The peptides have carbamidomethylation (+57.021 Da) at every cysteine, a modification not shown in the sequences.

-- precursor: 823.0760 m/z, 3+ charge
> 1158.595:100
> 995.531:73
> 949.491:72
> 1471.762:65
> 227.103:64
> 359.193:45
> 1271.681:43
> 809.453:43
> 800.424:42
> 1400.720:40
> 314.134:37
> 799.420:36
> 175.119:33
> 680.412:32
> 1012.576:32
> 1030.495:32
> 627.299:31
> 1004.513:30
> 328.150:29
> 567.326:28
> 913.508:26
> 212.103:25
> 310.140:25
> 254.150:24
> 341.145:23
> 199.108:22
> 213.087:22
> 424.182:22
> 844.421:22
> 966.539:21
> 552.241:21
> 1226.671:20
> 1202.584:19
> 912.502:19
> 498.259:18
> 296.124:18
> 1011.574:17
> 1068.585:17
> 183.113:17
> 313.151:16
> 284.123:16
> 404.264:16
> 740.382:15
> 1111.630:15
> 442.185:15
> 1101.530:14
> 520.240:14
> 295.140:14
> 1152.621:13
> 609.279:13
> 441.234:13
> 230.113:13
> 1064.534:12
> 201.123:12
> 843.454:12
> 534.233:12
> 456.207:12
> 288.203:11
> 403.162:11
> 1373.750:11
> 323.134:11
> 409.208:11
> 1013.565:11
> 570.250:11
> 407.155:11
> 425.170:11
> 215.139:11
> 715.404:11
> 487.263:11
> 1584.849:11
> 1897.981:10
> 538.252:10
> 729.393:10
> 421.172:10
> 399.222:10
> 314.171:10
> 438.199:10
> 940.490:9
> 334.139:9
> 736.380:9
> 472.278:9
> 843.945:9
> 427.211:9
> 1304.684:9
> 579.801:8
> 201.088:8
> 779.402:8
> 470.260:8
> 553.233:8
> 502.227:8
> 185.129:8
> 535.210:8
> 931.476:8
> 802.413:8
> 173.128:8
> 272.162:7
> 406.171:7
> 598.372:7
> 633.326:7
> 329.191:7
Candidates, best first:
1) GGPETQPDTIAEIYWELYTKR (confidence 0.99)
Mods: none; Elemental formula: C112H167N27O36; Monoisotopic mass: 2466.2067 Da; Intensity explained: 49%; Cleavages seen: 15 of 20; Source protein: Short chain dehydrogenase (FRAAL2466, Q0RMY1); Organism: Frankia alni; Order taken from the database: G1-P3, T5-Q6, P7-D8, T19-K20
Ion assignments: y1 (175.119); b3 (212.103); int(GPE) (284.123); int(PDT-H2O) (296.124); int(PET-H2O) (310.140); a4 (313.151); int(PDT) (314.134); int(IAE) (314.171); b4-H2O (323.134); int(PET) (328.150); b4 (341.145); y3 (404.264); b5-H2O (424.182); int(PETQ) (456.207); int(PDTIA) (498.259); b6-H2O (552.241); b6-NH3 (553.233); y4 (567.326); b6 (570.250); y8^2 (579.801); int(PDTIAE) (627.299); y5 (680.412); y11^2 (736.380); y6 (809.453); y13^2 (843.454); y15-H2O^2 (940.490); y15^2 (949.491); y7 (995.531); y16-H2O^2 (1004.513); y8 (1158.595); y9 (1271.681); y10 (1400.720); y11 (1471.762); y12 (1584.849); y15 (1897.981)

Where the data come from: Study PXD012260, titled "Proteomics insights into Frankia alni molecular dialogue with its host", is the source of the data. Organism of origin: Frankia alni ACN14a. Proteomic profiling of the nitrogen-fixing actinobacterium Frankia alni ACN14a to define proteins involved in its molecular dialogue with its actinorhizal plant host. Sample details: strain: ACN14a. Peptides were produced with trypsin as the protease. The peptides were measured on Q Exactive.